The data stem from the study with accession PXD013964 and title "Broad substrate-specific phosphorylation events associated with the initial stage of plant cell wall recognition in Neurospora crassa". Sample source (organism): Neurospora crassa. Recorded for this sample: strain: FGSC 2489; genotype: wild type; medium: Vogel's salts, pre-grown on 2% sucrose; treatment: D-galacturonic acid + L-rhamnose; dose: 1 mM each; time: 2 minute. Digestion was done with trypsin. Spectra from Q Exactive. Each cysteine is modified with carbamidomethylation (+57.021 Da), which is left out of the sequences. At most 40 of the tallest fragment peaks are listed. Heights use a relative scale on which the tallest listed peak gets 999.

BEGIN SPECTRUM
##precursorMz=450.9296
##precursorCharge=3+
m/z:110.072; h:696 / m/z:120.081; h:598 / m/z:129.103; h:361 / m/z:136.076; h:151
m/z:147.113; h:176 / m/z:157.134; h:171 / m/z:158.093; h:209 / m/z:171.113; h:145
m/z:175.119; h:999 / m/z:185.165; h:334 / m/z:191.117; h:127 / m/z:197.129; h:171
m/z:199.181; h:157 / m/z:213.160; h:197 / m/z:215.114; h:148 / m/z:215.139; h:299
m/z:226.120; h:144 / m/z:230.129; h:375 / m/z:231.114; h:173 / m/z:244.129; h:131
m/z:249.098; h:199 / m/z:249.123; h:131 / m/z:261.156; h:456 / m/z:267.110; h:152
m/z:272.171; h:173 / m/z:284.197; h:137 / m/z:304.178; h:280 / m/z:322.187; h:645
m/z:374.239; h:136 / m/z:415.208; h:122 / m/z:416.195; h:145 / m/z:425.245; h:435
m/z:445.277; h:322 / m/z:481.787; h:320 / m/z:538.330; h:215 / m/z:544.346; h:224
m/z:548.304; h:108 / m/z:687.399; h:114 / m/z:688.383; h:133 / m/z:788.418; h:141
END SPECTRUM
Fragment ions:
m/z 175.12: y1 +R
m/z 272.17: y2 +P
m/z 425.25: y7++
m/z 481.79: y8++ +L
m/z 538.33: y9++ +L
m/z 158.09: y1-NH3
m/z 548.30: y4-NH3
m/z 284.20: internal LLG
m/z 110.07: Imm-H
m/z 120.08: Imm-F
Rank 1: QFLLGNLHRPR
Certainty: 99%
Modifications: none | Precursor error: -0.8 ppm | Explained intensity: 38% | Organism: Neurospora crassa